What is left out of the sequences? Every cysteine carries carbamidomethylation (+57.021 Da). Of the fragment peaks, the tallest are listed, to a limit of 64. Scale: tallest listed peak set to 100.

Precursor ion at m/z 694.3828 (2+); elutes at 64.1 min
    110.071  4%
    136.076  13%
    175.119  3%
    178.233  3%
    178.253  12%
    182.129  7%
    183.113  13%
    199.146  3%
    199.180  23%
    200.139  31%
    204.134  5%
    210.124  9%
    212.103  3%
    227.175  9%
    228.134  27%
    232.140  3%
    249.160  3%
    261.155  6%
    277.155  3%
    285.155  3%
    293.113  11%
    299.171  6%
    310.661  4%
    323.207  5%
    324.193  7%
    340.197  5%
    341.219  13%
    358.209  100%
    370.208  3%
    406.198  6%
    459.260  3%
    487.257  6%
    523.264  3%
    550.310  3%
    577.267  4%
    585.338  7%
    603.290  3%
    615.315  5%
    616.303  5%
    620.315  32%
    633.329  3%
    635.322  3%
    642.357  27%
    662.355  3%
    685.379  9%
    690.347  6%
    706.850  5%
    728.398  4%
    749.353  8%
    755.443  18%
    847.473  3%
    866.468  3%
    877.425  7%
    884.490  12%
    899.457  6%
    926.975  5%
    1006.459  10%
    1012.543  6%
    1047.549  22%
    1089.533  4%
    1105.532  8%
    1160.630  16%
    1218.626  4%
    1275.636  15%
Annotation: y2 +GK at 204.134 | y3 +G at 261.155 | y4 +P at 358.209 | y7 +GGI at 585.338 | y8 +G at 642.357 | y9 +I at 755.443 | y10 +E at 884.490 | y11 +Y at 1047.549 | y12 +I at 1160.630 | b2 +QV at 228.134 | b3 +I at 341.219 | b5 +YE at 633.329 | y4-H2O at 340.197 | y10-H2O at 866.468 | b2-H2O at 210.124 | b3-H2O at 323.207 | b3-NH3 at 324.193 | b4-NH3 at 487.257 | b5-H2O at 615.315 | b5-NH3 at 616.303 | b6-H2O at 728.398 | b9-H2O at 899.457 | b10-H2O at 1012.543 | a2 at 200.139 | p-H2O++ at 685.379 | internal PGG at 212.103 | internal IY-CO at 249.160 | internal IY at 277.155 | internal IGGG at 285.155 | internal YE at 293.113 | internal IYE at 406.198 | immonium Y at 136.076
Candidate sequences:
1. QVIYEIGGGIPGGK [0.99]
Precursor mass error: +0.2 ppm
Explained intensity: 64%
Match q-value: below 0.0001
Probably mixed in: LLNALAAHGLVEQEPYQGR (3+, m/z 693.71): y1 at 175.119 | b2 at 227.175 | y2 at 232.140 | y4 at 523.264 | y5 at 620.315 | y6 at 749.353 | y8 at 1006.459 | y9 at 1105.532 | y11 at 1275.636

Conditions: Biological source: Moorella thermoacetica ATCC 39073. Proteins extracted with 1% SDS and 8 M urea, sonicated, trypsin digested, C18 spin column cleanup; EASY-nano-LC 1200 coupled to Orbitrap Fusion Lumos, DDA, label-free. Recorded for this sample: strain: ATCC 39073. Cleaved with trypsin. Tandem mass spectra were obtained on Orbitrap Fusion Lumos by means of HCD fragmentation.